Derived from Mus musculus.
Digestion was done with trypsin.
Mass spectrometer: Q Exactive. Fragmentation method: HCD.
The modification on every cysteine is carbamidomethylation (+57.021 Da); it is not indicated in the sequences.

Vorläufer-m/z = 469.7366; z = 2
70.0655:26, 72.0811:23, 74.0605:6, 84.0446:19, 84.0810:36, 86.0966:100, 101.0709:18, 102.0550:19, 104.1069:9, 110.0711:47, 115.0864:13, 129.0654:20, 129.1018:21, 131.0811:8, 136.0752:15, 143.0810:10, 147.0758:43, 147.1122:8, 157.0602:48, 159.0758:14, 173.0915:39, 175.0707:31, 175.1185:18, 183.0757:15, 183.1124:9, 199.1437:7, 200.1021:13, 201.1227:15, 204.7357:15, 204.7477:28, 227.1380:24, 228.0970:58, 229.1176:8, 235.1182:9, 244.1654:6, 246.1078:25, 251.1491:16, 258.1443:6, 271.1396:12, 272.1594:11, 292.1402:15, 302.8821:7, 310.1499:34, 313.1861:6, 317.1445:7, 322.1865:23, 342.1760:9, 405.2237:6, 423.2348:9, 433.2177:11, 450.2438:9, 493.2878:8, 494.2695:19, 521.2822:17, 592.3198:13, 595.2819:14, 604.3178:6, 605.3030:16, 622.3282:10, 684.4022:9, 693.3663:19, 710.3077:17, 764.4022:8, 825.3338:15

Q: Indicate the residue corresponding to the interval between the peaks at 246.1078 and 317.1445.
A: The residue mass of alanine (A) is 71.0371, which matches the gap of 71.0367.

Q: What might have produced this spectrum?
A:
1) SSAAQAIHPG (confidence 99%)

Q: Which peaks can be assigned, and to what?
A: 70.07 [immonium P] | 84.04 [immonium Q-NH3] | 86.10 [immonium L/I] | 101.07 [immonium Q] | 110.07 [immonium H] | 115.09 [int AA-CO] | 131.08 [int SA-CO] | 143.08 [int AA] | 147.08 [a2] | 157.06 [b2-H2O] | 159.08 [int SA] | 173.09 [y2] | 175.07 [b2] | 200.10 [int AQ] | 228.10 [b3-H2O] | 235.12 [int HP] | 246.11 [b3] | 251.15 [int IH] | 271.14 [int AAQ] | 292.14 [y3-H2O] | 310.15 [y3] | 313.19 [int QAI] | 317.14 [b4] | 322.19 [int AIH] | 342.18 [int AAQA] | 405.22 [y4-H2O] | 423.23 [y4] | 450.24 [int QAIH] | 494.27 [y5] | 605.30 [y6-NH3] | 622.33 [y6] | 693.37 [y7] | 764.40 [y8]

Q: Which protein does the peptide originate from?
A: Methylcrotonoyl-CoA carboxylase subunit alpha, mitochondrial (Mccc1, Q99MR8), residues 115 to 124.

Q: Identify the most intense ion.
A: m/z 86.0966 corresponds to immonium L/I, i.e. the immonium ion of leucine or isoleucine.

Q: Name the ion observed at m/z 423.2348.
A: The signal at m/z 423.2348 corresponds to y4, namely the last 4 residues (IHPG), charge 1+.

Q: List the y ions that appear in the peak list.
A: y2, y3, y4, y5, y6, y7 and y8.